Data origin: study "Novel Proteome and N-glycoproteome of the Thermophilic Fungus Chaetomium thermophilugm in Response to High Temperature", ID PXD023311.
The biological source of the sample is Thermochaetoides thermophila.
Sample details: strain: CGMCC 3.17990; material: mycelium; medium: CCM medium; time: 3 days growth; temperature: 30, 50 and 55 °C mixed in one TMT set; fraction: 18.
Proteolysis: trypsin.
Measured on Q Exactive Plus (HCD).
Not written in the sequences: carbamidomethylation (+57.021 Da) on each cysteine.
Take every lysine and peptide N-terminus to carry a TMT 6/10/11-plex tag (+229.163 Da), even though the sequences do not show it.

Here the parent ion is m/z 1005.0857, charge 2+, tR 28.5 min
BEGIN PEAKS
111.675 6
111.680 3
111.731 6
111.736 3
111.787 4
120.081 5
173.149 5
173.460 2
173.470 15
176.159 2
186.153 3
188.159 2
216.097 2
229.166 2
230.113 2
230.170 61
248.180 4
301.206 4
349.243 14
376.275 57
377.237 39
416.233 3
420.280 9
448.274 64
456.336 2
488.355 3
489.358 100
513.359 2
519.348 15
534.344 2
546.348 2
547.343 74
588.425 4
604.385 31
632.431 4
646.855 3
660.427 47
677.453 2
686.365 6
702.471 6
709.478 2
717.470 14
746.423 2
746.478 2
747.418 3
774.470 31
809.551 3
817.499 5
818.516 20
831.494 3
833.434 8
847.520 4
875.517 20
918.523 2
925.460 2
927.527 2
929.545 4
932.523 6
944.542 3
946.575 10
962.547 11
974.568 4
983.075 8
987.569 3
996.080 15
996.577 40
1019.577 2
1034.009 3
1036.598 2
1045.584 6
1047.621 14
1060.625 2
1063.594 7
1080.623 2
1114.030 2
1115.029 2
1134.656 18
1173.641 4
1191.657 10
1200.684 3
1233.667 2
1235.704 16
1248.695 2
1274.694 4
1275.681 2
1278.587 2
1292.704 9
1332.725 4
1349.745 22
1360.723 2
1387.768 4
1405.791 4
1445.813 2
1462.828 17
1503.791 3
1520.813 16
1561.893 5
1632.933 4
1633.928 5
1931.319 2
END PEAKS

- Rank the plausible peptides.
  FAVLNTSTQTIDIK
Confidence in the match: almost certain
Could also be: nothing close

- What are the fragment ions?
  120.08 (imm. F), 216.10 (int(NT)), 230.11 (int(TQ)), 230.17 (tag ion), 349.24 (a1+), 376.28 (y1+), 377.24 (b1+), 420.28 (a2+), 448.27 (b2+), 489.36 (y2+), 519.35 (a3+), 547.34 (b3+), 604.39 (y3+), 632.43 (a4+), 660.43 (b4+), 717.47 (y4+), 746.48 (a5+), 774.47 (b5+), 818.52 (y5+), 847.52 (a6+), 875.52 (b6+), 929.55 (y6-NH3+), 944.54 (b7-H2O+), 946.58 (y6+), 962.55 (b7+), 996.08 (precursor-H2O++), 996.58 (precursor-NH3++), 1045.58 (b8-H2O+), 1047.62 (y7+), 1063.59 (b8+), 1134.66 (y8+), 1173.64 (b9-H2O+), 1191.66 (b9+), 1235.70 (y9+), 1274.69 (b10-H2O+), 1275.68 (b10-NH3+), 1292.70 (b10+), 1332.73 (y10-NH3+), 1349.75 (y10+), 1387.77 (b11-H2O+), 1405.79 (b11+), 1445.81 (y11-NH3+), 1462.83 (y11+), 1503.79 (b12-NH3+), 1520.81 (b12+), 1561.89 (y12+), 1632.93 (y13+), 1633.93 (y13+ isotope)